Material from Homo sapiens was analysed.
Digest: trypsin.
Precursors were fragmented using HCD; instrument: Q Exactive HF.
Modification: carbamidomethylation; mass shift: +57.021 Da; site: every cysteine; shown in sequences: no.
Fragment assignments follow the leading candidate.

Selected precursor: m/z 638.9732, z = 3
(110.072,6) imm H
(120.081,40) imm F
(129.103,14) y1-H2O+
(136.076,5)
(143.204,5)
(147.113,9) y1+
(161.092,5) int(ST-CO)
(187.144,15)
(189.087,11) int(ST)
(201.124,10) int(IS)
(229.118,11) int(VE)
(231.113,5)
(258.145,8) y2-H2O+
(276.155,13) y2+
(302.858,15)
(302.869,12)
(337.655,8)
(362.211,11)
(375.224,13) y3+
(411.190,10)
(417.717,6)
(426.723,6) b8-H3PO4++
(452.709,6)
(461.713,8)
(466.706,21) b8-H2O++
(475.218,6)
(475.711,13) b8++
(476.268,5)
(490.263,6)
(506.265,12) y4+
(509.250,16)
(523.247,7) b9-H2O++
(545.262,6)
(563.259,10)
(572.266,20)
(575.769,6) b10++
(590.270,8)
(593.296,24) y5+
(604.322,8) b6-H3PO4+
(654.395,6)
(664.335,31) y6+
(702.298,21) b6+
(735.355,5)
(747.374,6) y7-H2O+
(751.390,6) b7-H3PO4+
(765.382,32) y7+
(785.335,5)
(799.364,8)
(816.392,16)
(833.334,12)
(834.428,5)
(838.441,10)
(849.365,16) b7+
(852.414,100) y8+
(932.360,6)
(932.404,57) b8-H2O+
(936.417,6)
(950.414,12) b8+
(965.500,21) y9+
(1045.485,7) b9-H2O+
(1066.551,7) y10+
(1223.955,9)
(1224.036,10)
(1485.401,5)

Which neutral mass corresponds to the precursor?
The value is 1913.898 Da, the product of (m/z − 1.00728) and 3.

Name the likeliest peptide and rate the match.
{"VNT(ph)HGIFTISTASMVEK": "99%"}

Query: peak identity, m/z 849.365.
m/z: 849.365 | Ion: b7+ | Description: the first 7 residues (VNTHGIF), charge 1+

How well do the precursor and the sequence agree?
With a calculated m/z of 638.9725, the error comes to +1.0 ppm.

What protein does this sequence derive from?
Heat shock protein 105 kDa (HSPH1, Q92598), residues 484 to 500.

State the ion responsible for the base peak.
m/z 852.414 is identified as y8+, representing the last 8 residues (STASMVEK), charge 1+.